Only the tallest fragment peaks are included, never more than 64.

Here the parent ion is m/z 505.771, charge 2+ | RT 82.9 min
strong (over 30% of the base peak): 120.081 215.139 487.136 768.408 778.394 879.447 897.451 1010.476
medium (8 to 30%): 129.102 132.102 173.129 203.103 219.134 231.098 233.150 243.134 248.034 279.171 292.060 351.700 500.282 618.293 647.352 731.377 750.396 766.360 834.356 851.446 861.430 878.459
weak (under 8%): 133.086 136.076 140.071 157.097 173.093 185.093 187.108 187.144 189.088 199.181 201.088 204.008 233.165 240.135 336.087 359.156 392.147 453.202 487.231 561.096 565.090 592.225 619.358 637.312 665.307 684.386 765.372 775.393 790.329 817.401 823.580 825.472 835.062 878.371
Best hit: LETRFMTI
Estimated probability: 0.99
PTMs: none
Molecular formula: C45H75N11O13S
Calculated mass: 1009.5267 Da
Share of listed intensity explained: 55%
Bond coverage: 6 of 7
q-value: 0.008
Source protein: Annexin A6 (ANXA6, P08133)
Measured neutral mass: 1009.527 Da
Order taken from the database: T3-R4
Peak assignments:
mz,ion
120.081,imm(F)
132.102,y1+
203.103,int. ET-CO
215.139,a2+
231.098,int. ET
233.150,y2+
243.134,b2+
500.282,b4+
619.358,a5+
647.352,b5+
750.396,y6-H2O+
768.408,y6+
778.394,b6+
851.446,a7+
861.430,b7-H2O+
879.447,b7+
897.451,y7+

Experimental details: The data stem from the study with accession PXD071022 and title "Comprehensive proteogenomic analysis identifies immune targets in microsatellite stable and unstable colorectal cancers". The sample was sourced from Homo sapiens. The sample: material: primary tumor tissue (large intestine); clinical group: mucinous adenocarcinoma; extract: HLA class I peptides (W6/32 immunoprecipitation). Protease: none. Instrument used: Orbitrap Ascend.